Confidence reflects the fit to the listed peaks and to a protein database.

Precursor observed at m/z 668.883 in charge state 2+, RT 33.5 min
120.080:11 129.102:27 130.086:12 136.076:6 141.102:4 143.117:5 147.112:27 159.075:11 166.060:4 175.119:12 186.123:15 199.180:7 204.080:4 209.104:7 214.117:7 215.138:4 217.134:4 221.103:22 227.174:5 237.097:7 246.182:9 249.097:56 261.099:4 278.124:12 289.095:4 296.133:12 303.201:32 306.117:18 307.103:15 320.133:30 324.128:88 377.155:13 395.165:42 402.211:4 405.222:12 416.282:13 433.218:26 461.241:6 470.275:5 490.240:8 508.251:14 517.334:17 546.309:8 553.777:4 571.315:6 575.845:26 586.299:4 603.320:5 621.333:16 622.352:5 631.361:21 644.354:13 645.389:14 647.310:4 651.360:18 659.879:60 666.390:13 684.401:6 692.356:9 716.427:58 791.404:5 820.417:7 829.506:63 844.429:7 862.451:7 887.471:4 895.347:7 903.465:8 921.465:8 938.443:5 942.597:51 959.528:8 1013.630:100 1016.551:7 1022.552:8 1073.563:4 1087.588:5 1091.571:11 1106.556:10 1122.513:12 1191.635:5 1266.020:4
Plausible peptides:
* E[Carbamidomethyl]HALLAQTLGVK - favoured
* [Carbamidomethyl]-EHALLAQTLGVK - outside chance
* EH[Carbamidomethyl]ALLAQTLGVK - outside chance
Protein match: Elongation factor 1-alpha (eef-1A.1, P53013) | Protein positions: 135-146
Assignments, taking the likeliest candidate: 147.112 (y1), 246.182 (y2), 303.201 (y3), 416.282 (y4), 517.334 (y5), 645.389 (y6), 716.427 (y7), 829.506 (y8), 942.597 (y9), 1013.630 (y10), 575.845 (y11++), 324.128 (b2), 395.165 (b3), 508.251 (b4), 621.333 (b5), 692.356 (b6), 820.417 (b7), 921.465 (b8), 461.241 (b8++), 1091.571 (b10), 129.102 (y1-H2O), 130.086 (y1-NH3), 306.117 (b2-H2O), 377.155 (b3-H2O), 490.240 (b4-H2O), 603.320 (b5-H2O), 402.211 (b7-NH3++), 903.465 (b8-H2O), 1016.551 (b9-H2O), 1073.563 (b10-H2O), 159.075 (a1), 296.133 (a2), 659.879 (parent-H2O++), 199.180 (internal-LL-CO), 209.104 (internal-HA), 215.138 (internal-TL), 227.174 (internal-LL)

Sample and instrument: Species sampled: Caenorhabditis elegans. Experimental condition: material: embryos; treatment: heat stress (26 °C); extract: GFP-Trap immunoprecipitation. Protease: trypsin. Instrument: Orbitrap Exploris 480 (fragmentation by HCD).